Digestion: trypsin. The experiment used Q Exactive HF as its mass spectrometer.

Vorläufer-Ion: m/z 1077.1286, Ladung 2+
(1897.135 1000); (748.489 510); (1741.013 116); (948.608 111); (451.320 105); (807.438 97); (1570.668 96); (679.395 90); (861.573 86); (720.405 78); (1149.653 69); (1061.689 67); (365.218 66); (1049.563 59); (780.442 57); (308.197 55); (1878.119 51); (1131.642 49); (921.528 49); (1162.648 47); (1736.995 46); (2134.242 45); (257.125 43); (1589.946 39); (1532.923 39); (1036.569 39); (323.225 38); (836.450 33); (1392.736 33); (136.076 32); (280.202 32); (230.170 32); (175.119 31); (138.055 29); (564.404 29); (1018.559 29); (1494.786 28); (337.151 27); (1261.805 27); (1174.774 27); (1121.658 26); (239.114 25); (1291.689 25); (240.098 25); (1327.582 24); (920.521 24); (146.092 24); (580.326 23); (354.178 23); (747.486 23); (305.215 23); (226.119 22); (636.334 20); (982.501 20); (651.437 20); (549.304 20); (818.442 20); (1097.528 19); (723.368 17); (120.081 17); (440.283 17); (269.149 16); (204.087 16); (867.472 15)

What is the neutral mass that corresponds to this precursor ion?
By the relation M = (m/z − 1.00728) × 2, M is 2152.243 Da.

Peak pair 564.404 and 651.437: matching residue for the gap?
The gap comes to 87.033. The residue that fits is serine (S), residue mass 87.032.

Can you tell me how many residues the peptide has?
It contains 18 residues.

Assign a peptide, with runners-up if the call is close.
QQPPLGPSSSLLSLPSLK[TMTpro], probability 0.99

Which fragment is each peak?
[(451.32, "y1"), (564.40, "y2"), (651.44, "y3"), (748.49, "y4"), (861.57, "y5"), (948.61, "y6"), (1061.69, "y7"), (1174.77, "y8"), (1261.81, "y9"), (1532.92, "y12"), (1589.95, "y13"), (1897.14, "y16"), (257.13, "b2"), (354.18, "b3"), (239.11, "b2-H2O"), (240.10, "b2-NH3"), (337.15, "b3-NH3"), (226.12, "internal QP"), (308.20, "internal PPL"), (365.22, "internal PPLG"), (549.30, "internal PPLGPS"), (305.22, "cleaved tag")]

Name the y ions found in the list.
y1, y2, y3, y4, y5, y6, y7, y8, y9, y12, y13 and y16.

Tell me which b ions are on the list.
b2 and b3.

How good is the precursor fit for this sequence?
Theory gives m/z 1077.1287; the error is then -0.1 ppm.